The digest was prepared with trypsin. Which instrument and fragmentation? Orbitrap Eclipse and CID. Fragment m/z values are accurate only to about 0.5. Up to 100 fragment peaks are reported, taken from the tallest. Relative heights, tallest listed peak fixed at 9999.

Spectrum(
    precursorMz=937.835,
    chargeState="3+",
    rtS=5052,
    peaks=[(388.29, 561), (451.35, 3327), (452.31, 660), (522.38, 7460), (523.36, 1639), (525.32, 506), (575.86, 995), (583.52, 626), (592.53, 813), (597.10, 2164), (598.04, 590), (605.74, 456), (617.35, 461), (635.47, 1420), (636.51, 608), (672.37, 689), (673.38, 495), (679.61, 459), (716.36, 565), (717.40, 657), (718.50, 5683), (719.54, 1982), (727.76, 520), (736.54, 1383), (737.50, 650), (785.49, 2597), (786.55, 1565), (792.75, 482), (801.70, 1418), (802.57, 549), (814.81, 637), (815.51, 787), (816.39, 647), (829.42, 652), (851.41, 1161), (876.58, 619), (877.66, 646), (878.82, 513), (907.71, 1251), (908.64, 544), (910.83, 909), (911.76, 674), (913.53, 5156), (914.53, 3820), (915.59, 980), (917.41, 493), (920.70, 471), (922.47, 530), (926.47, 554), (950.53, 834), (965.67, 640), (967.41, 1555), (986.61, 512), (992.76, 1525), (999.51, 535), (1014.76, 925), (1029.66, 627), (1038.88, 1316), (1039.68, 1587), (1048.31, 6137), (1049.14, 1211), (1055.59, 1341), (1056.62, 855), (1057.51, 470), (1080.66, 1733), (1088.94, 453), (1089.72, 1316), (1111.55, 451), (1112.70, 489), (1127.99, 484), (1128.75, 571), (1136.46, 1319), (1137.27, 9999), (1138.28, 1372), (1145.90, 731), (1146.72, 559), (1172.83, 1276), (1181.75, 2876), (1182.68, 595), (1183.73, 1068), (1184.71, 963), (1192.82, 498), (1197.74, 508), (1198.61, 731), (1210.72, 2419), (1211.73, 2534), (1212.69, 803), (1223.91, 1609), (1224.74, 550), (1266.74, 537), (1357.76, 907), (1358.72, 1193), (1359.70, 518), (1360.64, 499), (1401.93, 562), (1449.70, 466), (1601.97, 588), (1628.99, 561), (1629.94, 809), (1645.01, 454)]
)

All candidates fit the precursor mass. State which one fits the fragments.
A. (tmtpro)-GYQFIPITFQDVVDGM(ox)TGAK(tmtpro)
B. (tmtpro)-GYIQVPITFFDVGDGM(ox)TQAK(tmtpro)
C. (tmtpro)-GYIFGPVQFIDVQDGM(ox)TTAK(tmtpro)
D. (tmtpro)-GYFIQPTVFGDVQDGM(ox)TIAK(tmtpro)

D: (tmtpro)-GYFIQPTVFGDVQDGM(ox)TIAK(tmtpro). b and y ions matched to peaks: 7 for A, 4 for B, 6 for C and 19 for D.

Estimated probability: 99%
Assigned peaks: 451.35 is y_1 | 522.38 is y_2 | 635.47 is y_3 | 736.54 is y_4 | 1055.59 is y_7 | 1183.73 is y_8 | 592.53 is y_8(2+) | 1601.97 is y_12 | 801.70 is y_12(2+) | 851.41 is y_13(2+) | 525.32 is b_2 | 672.37 is b_3 | 785.49 is b_4 | 913.53 is b_5 | 1111.55 is b_7 | 1210.72 is b_8 | 1357.76 is b_9 | 1628.99 is b_12 | 1038.88 is b_16(2+) | 718.50 is y_4-H2O | 452.31 is y_1 isotope | 523.36 is y_2 isotope | 636.51 is y_3 isotope | 719.54 is y_4-H2O isotope | 737.50 is y_4 isotope | 786.55 is b_4 isotope | 914.53 is b_5 isotope | 1056.62 is y_7 isotope | 1184.71 is y_8 isotope